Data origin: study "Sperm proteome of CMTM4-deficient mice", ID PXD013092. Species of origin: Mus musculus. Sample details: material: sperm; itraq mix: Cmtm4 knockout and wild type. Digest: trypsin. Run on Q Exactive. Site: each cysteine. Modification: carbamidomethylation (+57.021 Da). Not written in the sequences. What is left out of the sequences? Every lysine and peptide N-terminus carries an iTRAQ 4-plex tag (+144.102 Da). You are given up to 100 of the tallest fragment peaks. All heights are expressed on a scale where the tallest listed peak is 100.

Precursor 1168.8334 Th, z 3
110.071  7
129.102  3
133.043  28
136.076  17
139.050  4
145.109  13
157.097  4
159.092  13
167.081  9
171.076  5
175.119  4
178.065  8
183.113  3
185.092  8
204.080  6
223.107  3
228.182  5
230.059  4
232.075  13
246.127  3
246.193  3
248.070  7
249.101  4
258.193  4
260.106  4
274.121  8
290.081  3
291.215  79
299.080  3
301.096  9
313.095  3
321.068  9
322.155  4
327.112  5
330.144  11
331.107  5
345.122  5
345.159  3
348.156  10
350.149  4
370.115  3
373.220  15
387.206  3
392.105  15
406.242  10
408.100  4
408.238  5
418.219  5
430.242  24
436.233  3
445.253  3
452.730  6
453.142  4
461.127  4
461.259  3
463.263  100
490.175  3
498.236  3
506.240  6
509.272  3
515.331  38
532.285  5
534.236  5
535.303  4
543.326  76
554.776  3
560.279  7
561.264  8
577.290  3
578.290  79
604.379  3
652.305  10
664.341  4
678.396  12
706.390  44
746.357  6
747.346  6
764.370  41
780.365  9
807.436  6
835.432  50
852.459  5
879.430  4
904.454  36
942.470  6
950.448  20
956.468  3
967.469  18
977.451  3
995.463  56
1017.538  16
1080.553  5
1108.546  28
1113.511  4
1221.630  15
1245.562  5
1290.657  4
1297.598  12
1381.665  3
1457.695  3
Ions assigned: 291.215 y(1) +K, 406.242 y(2) +D, 463.263 y(3) +G, 578.290 y(4) +N(deam), 764.370 y(5) +W, 950.448 y(6) +W, 1113.511 y(7) +Y, 1297.598 y(9) +PS, 258.193 b(1) +L, 373.220 b(2) +D, 430.242 b(3) +G, 543.326 b(4) +L, 706.390 b(5) +Y, 835.432 b(6) +E, 995.463 b(7) +C, 1108.546 b(8) +I, 1221.630 b(9) +L, 1381.665 b(10) +C, 445.253 y(3)-H2O, 560.279 y(4)-H2O, 561.264 y(4)-NH3, 746.357 y(5)-H2O, 747.346 y(5)-NH3, 977.451 b(7)-H2O, 515.331 a(4), 678.396 a(5), 807.436 a(6), 967.469 a(7), 1080.553 a(8), 157.097 int. PS-CO, 167.081 int. PS-H2O, 185.092 int. PS, 204.080 int. CA-CO, 230.059 int. CS-H2O, 232.075 int. CA, 246.127 int. CI-CO, 248.070 int. CS, 274.121 int. CI, 290.081 int. EC, 321.068 int. CC, 322.155 int. YW-CO, 327.112 int. SCP-H2O, 330.144 int. PSY-H2O, 345.122 int. SCP, 345.159 int. LCA, 348.156 int. PSY, 350.149 int. YW, 387.206 int. CIL, 392.105 int. CAC, 408.100 int. CCS, 453.142 int. YEC, 534.236 int. PSYW, 133.043 immonium C(cam), 136.076 immonium Y, 159.092 immonium W, 145.109 tag ion
Likeliest peptide: LDGLYECILCACCSTSCPSYWWN(deam)GDK [confident]
Calculated monoisotopic mass: 3503.4844 Da
Precursor mass error: -1.7 ppm
Share of listed intensity explained: 80%
Bonds covered: 18 of 25
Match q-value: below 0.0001
Neutral mass: 3503.478 Da
Residues whose order the peaks leave open: A11-C17, P18-S19